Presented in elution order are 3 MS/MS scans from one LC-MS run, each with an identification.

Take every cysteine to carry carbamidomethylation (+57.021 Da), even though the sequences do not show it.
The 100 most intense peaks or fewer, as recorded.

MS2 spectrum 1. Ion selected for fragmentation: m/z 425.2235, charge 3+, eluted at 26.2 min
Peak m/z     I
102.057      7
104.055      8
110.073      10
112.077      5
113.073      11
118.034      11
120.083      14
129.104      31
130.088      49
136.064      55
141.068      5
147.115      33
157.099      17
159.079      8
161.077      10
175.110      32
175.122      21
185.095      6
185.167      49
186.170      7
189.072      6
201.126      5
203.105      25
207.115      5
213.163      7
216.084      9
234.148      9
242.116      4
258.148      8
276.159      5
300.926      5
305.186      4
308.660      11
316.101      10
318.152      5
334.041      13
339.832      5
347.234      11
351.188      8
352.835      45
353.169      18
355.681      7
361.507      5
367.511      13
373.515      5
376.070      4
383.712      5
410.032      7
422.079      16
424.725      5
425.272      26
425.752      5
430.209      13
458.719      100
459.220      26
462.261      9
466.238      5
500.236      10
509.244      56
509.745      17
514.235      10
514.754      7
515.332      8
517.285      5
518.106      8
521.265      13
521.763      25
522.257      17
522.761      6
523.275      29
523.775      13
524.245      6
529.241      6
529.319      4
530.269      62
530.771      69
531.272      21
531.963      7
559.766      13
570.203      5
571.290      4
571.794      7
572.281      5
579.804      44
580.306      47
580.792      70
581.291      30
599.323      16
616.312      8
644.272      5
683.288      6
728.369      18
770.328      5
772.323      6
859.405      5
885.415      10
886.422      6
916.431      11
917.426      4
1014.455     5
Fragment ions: immonium E (102.057); y1-H2O+ (129.104); y1-NH3+ (130.088); y1+ (147.115); a2+ (201.126); y2-H2O+ (258.148); y2+ (276.159); y8++ (523.275); y8++ M+1 (523.775); y9-NH3++ (572.281); y9++ (580.792); y9++ M+1 (581.291); b7+ (885.415); b7+ M+1 (886.422)
ID: IDQREDQLEK (fairly confident)

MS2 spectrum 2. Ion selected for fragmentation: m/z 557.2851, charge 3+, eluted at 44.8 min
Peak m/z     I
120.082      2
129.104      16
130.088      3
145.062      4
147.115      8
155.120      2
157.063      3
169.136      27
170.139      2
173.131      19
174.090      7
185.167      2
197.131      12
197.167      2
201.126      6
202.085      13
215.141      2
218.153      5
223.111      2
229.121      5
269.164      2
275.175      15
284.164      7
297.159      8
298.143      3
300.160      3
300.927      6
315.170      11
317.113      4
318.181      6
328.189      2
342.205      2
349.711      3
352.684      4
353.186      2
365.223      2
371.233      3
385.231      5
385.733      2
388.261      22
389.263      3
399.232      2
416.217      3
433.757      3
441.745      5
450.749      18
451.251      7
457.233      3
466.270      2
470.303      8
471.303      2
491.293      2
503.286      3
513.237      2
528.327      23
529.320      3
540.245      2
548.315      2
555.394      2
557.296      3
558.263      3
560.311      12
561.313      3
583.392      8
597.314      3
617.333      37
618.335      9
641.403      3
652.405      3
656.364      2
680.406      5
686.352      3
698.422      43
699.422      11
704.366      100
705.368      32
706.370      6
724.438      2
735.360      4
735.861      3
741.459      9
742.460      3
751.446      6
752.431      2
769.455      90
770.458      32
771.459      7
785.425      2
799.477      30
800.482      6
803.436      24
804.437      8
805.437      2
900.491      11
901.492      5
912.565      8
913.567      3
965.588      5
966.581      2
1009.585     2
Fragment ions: immonium F (120.082); y1-H2O+ (129.104); y1-NH3+ (130.088); y1+ (147.115); a2+ (173.131); b2+ (201.126); y2+ (218.153); y3+ (365.223); y4+ (466.270); y5+ (597.314); y13++ (735.360); y13++ M+1 (735.861)
ID: SLSGKNEDELMTFAK (fairly confident)
Probable co-eluting peptide: KIEVLDAPVSGGDLGAK, 3+, precursor 556.99. Ions: y3+ (275.175); b3+ (371.233); y4+ (388.261); b4+ (470.303); y5+ (503.286); y6+ (560.311); b5+ (583.392); y7+ (617.333); y8+ (704.366); b7+ (769.455); y9+ (803.436); y10+ (900.491)

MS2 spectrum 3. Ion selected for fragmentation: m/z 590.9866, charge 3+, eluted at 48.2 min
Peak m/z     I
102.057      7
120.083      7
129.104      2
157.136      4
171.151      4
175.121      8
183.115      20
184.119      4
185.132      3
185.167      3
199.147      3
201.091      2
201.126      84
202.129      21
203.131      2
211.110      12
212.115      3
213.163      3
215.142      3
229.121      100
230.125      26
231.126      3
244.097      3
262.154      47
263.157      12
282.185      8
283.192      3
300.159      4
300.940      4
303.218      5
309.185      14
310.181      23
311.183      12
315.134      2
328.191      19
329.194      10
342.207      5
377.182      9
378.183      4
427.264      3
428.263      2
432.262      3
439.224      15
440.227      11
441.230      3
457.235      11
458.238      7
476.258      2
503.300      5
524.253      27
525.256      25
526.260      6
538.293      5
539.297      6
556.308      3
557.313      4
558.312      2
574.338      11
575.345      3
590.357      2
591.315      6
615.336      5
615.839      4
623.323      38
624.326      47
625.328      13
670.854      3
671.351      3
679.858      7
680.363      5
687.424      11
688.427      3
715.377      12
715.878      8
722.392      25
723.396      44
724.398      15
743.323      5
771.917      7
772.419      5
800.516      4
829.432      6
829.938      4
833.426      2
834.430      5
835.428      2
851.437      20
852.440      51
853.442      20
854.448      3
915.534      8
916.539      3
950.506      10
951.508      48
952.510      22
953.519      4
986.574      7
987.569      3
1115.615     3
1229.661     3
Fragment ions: immonium E (102.057); y1+ (175.121); a2+ (201.126); a2+ M+1 (202.129); a2+ M+2 (203.131); b2-H2O+ (211.110); b2-H2O+ M+1 (212.115); b2+ (229.121); b2+ M+1 (230.125); b2+ M+2 (231.126); int DLA (300.159); y2+ (303.218); int AEN (315.134); b3+ (342.207); y3+ (432.262); y4+ (503.300); y5-NH3+ (557.313); y5-NH3+ M+1 (558.312); y5+ (574.338); y5+ M+1 (575.345); y11++ (615.336); y11++ M+1 (615.839); y12-H2O++ (670.854); y12-H2O++ M+1 (671.351); y12++ (679.858); y12++ M+1 (680.363); y6+ (687.424); y6+ M+1 (688.427); y13++ (715.377); y13++ M+1 (715.878); y14++ (771.917); y14++ M+1 (772.419); y7+ (800.516); y15++ (829.432); y15++ M+1 (829.938); y8+ (915.534); y8+ M+1 (916.539); y9+ (986.574); y9+ M+1 (987.569); y10+ (1115.615); y11+ (1229.661)
ID: IDLAENEADILAAEKR (confident)
Probable co-eluting peptide: EVVEVVFDSR, 2+, precursor 589.82. Ions: y2+ (262.154); b3+ (328.191); y3+ (377.182); b4+ (457.235); y4+ (524.253); b5+ (556.308); y5+ (623.323); y6+ (722.392); y7+ (851.437); y8+ (950.506)

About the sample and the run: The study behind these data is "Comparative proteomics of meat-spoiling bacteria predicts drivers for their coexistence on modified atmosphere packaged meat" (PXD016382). Conditions of this sample: material: bacterial cells; medium: meat simulation medium; time: exponential growth phase. Proteolysis was carried out with trypsin. How were the spectra acquired? On Q Exactive HF-X, using HCD.